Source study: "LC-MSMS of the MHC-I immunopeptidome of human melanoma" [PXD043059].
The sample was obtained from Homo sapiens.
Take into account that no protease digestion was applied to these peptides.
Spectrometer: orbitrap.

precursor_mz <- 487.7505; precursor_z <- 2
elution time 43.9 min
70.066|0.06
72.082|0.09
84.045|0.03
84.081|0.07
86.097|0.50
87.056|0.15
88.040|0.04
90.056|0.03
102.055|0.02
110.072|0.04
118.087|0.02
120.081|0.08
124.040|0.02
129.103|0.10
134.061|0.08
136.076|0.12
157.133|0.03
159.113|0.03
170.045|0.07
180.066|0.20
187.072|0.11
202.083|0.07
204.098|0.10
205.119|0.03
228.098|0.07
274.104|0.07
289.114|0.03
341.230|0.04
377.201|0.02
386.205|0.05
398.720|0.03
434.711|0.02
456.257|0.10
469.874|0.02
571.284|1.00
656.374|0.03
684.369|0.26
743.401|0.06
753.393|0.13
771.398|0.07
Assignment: RLADDLSNA (0.99)
Mods: none
Formula: C39H67N13O16
Calculated monoisotopic mass: 973.4829 Da
Bond coverage: 6 of 8
Observed mass: 973.486 Da
Peaks accounted for:
70.066|0.06 "unassigned"
72.082|0.09 "unassigned"
84.045|0.03 "unassigned"
84.081|0.07 "unassigned"
86.097|0.50 "immonium L/I"
87.056|0.15 "immonium N"
88.040|0.04 "immonium D"
90.056|0.03 "y(1)"
102.055|0.02 "unassigned"
110.072|0.04 "unassigned"
118.087|0.02 "unassigned"
120.081|0.08 "unassigned"
124.040|0.02 "unassigned"
129.103|0.10 "unassigned"
134.061|0.08 "unassigned"
136.076|0.12 "unassigned"
157.133|0.03 "unassigned"
159.113|0.03 "unassigned"
170.045|0.07 "unassigned"
180.066|0.20 "unassigned"
187.072|0.11 "y(2)-17"
202.083|0.07 "internal SN"
204.098|0.10 "y(2)"
205.119|0.03 "unassigned"
228.098|0.07 "unassigned"
274.104|0.07 "y(3)-17"
289.114|0.03 "unassigned"
341.230|0.04 "b(3)"
377.201|0.02 "b(7)-18(2+)"
386.205|0.05 "b(7)(2+)"
398.720|0.03 "unassigned"
434.711|0.02 "b(8)-17(2+)"
456.257|0.10 "b(4)"
469.874|0.02 "unassigned"
571.284|1.00 "b(5)"
656.374|0.03 "a(6)"
684.369|0.26 "b(6)"
743.401|0.06 "a(7)"
753.393|0.13 "b(7)-18"
771.398|0.07 "b(7)"